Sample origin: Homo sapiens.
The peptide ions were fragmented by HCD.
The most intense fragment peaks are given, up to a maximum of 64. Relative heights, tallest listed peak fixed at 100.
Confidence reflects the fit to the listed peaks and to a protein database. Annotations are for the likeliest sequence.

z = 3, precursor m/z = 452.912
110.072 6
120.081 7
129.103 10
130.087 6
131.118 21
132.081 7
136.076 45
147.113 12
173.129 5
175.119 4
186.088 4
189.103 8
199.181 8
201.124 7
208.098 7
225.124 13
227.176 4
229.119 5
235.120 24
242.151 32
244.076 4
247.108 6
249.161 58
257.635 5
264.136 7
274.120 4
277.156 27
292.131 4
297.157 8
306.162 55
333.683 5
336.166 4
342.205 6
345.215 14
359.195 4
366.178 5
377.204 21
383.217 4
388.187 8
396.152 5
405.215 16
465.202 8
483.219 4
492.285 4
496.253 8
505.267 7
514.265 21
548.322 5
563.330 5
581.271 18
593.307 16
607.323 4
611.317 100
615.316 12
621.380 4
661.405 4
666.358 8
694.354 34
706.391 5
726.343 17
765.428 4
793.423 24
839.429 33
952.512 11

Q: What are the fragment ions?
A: [(147.11, "y1"), (377.20, "y3"), (514.27, "y4"), (257.64, "y4++"), (611.32, "y5"), (306.16, "y5++"), (726.34, "y6"), (839.43, "y7"), (952.51, "y8"), (242.15, "b2"), (405.22, "b3"), (129.10, "y1-H2O"), (130.09, "y1-NH3"), (359.20, "y3-H2O"), (496.25, "y4-H2O"), (593.31, "y5-H2O"), (297.16, "y5-H2O++"), (225.12, "b2-NH3"), (388.19, "b3-NH3"), (199.18, "LL-CO internal"), (201.12, "LD-CO internal"), (227.18, "LL internal"), (229.12, "LD internal"), (235.12, "PH internal"), (249.16, "YL-CO internal"), (264.14, "QY-CO internal"), (277.16, "YL internal"), (292.13, "QY internal"), (336.17, "PHT internal"), (342.21, "LLD internal"), (505.27, "YLLD internal"), (110.07, "imm(H)"), (136.08, "imm(Y)")]

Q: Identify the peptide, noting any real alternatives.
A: IQYLLDPHTEK
Confidence: 99%
Could also be: none in contention

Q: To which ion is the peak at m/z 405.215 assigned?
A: m/z 405.215 represents b3, namely the first 3 residues (IQY), charge 1+.

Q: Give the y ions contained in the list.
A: y1, y3, y4, y5, y6, y7 and y8.

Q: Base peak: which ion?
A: The peak at m/z 611.317 is assigned to y5, which represents the last 5 residues (PHTEK), charge 1+.